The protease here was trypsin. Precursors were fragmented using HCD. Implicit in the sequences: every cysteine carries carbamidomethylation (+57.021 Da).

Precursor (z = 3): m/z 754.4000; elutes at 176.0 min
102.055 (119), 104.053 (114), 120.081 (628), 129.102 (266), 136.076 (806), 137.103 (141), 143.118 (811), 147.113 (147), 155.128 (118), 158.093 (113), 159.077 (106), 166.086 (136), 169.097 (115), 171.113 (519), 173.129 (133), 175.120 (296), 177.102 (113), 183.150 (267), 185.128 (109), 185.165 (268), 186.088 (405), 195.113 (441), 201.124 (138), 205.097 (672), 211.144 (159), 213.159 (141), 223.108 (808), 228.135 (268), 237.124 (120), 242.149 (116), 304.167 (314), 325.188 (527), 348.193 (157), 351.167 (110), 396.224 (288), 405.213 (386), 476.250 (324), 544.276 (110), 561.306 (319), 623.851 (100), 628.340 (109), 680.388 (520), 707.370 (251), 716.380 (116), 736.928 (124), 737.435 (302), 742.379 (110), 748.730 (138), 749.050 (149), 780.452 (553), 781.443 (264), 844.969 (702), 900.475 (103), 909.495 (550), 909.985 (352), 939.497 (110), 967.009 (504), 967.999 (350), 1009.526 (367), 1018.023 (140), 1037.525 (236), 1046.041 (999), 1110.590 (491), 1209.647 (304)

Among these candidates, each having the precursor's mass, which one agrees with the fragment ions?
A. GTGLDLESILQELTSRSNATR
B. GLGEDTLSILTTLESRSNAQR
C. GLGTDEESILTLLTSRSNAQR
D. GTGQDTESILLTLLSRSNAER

GLGTDEESILTLLTSRSNAQR (C).

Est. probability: 99%
Labelled peaks:
- y19++, 1046.041
- a2, 143.118
- y15++, 844.969
- y14++, 780.452
- y16++, 909.495
- y12++, 680.388
- b2, 171.113
- y17++, 967.009
- y1, 175.120
- b3, 228.135
- y19-NH3++, 1037.525
- precursor-NH3+++, 748.730
- y13++, 736.928
- imm(E), 102.055
- y1-NH3, 158.093
- y16-H2O++, 900.475
- y11++, 623.851